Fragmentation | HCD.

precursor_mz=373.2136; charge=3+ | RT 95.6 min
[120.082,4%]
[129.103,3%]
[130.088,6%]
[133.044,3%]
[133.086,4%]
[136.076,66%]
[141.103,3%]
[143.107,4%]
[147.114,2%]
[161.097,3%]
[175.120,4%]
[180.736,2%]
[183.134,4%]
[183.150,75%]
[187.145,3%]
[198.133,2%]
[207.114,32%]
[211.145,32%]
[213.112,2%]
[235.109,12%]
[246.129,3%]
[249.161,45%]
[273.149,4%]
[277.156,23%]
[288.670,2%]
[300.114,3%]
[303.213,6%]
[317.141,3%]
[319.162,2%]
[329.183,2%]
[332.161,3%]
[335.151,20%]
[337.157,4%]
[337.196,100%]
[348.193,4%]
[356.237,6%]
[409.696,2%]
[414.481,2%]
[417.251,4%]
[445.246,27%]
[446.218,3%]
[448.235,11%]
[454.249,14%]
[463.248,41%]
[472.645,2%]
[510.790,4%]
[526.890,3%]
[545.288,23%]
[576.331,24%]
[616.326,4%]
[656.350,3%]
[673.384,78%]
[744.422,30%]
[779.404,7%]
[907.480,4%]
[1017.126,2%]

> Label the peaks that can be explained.
129.103 y1-H2O, 130.088 y1-NH3, 133.044 Imm-C(cam), 136.076 Imm-Y, 147.114 y1, 183.150 a2, 207.114 int YA-CO, 211.145 b2, 235.109 int YA, 249.161 int LY-CO, 277.156 int LY, 288.670 y4(2+), 303.213 y2, 317.141 int C[Carbamidomethyl]R, 332.161 int YAP, 337.196 y5(2+), 348.193 int LYA, 417.251 a4, 445.246 b4, 446.218 y3-NH3, 454.249 y7(2+), 463.248 y3, 510.790 y8(2+), 576.331 y4, 656.350 y5-NH3, 673.384 y5, 744.422 y6, 907.480 y7

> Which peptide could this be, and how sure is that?
1. PLYAPLC[Carbamidomethyl]RK (prob. 99%)

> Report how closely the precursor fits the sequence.
The m/z calculates to 373.2111, so the error is +6.8 ppm.